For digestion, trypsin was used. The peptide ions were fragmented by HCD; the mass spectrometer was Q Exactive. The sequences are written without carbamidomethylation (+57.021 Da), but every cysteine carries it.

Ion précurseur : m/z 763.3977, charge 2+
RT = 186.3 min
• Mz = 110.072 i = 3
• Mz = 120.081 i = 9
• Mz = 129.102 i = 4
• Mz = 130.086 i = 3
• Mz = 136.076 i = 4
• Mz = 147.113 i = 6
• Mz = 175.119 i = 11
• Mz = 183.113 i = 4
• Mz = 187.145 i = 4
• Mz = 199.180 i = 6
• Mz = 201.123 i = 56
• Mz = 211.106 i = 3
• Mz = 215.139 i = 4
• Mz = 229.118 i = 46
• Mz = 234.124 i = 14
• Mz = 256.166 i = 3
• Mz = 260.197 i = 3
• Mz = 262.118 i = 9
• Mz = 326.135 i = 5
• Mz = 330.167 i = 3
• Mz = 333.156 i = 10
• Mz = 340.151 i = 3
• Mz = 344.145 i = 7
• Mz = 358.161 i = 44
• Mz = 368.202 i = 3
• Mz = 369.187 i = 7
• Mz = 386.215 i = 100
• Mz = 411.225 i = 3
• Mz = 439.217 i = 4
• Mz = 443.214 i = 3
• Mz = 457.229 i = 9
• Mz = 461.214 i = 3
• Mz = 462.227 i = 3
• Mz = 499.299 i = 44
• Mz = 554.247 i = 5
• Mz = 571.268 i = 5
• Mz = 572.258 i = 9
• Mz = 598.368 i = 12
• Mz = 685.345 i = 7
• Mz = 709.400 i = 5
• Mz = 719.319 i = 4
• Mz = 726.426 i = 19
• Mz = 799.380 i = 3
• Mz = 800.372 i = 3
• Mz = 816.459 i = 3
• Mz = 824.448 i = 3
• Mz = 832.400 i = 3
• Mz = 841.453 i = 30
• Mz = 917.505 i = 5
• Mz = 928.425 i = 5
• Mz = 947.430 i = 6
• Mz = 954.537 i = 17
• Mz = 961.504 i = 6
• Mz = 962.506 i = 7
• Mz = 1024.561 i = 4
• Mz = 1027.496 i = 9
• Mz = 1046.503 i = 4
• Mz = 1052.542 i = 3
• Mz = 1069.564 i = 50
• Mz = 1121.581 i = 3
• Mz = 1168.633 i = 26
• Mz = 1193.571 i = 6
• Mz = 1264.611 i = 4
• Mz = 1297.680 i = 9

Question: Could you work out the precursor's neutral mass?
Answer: 1524.781 Da = 2 × (m/z − 1.00728).

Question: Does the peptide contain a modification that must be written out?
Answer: No modification to report.

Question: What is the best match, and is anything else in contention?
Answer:
- DLEVDLDQVLPNR (99%)

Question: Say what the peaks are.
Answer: 175.119 y1, 201.123 a2, 211.106 b2-18, 229.118 b2, 326.135 internal EVD-18, 330.167 a3, 340.151 b3-18, 344.145 internal EVD, 358.161 b3, 368.202 y3-18, 369.187 y3-17, 386.215 y3, 439.217 b4-18, 443.214 internal VDLD, 457.229 b4, 499.299 y4, 554.247 b5-18, 572.258 b5, 598.368 y5, 685.345 b6, 709.400 y6-17, 726.426 y6, 800.372 b7, 841.453 y7, 928.425 b8, 954.537 y8, 1027.496 b9, 1052.542 y9-17, 1069.564 y9, 1168.633 y10, 1297.680 y11

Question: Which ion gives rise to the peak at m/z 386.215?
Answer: m/z: 386.215 | Ion: y3 | Description: the last 3 residues (PNR), charge 1+

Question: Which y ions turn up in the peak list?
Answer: y1, y3, y4, y5, y6, y7, y8, y9, y10 and y11.